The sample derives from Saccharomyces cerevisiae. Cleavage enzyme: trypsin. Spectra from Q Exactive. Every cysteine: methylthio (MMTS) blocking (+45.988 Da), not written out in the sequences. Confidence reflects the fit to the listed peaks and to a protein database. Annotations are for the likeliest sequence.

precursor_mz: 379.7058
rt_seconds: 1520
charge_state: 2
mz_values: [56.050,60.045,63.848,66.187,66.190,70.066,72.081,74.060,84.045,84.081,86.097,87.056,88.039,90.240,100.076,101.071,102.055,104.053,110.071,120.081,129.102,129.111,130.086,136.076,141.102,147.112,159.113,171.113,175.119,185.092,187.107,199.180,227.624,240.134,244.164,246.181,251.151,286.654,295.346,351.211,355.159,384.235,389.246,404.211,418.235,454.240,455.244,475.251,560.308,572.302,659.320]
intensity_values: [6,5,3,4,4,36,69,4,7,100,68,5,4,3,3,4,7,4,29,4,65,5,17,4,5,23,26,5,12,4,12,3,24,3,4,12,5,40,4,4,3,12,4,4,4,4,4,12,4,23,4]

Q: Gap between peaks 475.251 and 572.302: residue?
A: The gap equals 97.051 and corresponds to proline (P), which has a residue mass of 97.053.

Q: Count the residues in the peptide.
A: Residue count: 8.

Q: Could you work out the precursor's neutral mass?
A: 757.397 Da, calculated as (m/z − 1.00728) × 2.

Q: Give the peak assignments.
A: y1 (147.112), y4 (404.211), y5 (475.251), y6 (572.302), y6²⁺ (286.654), b2 (187.107), y1-H2O (129.102), y1-NH3 (130.086), a2 (159.113), internal PADA (355.159), S immonium (60.045), P immonium (70.066), V immonium (72.081), K-NH3 immonium (84.081), D immonium (88.039)

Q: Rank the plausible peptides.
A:
1. VSPADAAK (95%)

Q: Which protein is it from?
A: Small ribosomal subunit protein eS26A (RPS26A, P39938), residues 109 to 116.

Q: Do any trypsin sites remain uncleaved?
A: No missed sites.